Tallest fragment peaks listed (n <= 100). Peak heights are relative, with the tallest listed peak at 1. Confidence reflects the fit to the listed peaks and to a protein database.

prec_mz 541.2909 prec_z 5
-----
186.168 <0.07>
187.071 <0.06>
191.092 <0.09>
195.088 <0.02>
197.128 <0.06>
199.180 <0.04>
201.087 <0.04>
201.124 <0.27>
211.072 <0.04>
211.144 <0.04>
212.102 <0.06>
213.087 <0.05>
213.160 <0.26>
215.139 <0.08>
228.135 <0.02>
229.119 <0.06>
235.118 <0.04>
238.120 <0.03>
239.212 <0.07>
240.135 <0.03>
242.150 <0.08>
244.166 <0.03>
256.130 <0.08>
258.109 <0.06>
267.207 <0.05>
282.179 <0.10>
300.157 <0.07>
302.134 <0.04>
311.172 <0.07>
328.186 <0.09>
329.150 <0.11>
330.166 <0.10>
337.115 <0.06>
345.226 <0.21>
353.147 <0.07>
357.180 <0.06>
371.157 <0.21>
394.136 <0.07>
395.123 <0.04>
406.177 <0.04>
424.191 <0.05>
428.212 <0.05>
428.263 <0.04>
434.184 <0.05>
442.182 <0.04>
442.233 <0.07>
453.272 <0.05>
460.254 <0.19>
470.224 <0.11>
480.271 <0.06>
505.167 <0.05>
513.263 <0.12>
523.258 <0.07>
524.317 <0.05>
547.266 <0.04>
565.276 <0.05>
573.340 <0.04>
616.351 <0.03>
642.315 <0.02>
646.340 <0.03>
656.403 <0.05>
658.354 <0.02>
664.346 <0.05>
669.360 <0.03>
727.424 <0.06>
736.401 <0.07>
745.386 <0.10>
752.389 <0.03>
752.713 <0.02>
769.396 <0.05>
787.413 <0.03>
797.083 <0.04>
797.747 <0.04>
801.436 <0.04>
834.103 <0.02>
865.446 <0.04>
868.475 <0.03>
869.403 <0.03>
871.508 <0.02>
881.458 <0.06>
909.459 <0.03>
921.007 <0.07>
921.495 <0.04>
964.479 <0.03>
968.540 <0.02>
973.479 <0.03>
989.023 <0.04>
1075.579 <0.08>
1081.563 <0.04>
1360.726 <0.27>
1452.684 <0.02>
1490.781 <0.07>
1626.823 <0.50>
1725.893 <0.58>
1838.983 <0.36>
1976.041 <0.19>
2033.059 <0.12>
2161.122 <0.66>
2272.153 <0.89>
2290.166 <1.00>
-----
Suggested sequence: LVTVEGAGHLVHEERPLEYLDAVR 99%
Modifications: none | Mass error: -0.2 ppm | Matched intensity: 63% | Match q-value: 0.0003 | Species: Streptomyces rimosus | Measured neutral mass: 2701.418 Da
Annotated peaks:
ion	m/z
internal-EG	187.071
internal-GH	195.088
internal-VT	201.124
internal-PL	211.144
b2	213.160
internal-VE	229.119
internal-EGA	258.109
internal-LDA	300.157
internal-TVE	330.166
y3	345.226
internal-VEGA	357.180
y4	460.254
b10-H2O++	480.271
y5	573.340
y10++	616.351
y6	736.401
y12++	745.386
y21+++	797.083
y7	865.446
y9	1075.579
y11	1360.726
y13	1626.823
y14	1725.893
y15	1838.983
y16	1976.041
y17	2033.059
y19	2161.122
y20-H2O	2272.153
y20	2290.166

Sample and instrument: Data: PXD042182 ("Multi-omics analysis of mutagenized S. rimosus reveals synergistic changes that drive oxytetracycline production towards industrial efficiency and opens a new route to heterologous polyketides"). Source species: Streptomyces rimosus subsp. rimosus. Recorded for this sample: material: cells. Proteins were subjected to digestion with trypsin. Measured on Q Exactive HF. Where isotope peaks gave a fragment's charge, it was converted to its singly charged m/z.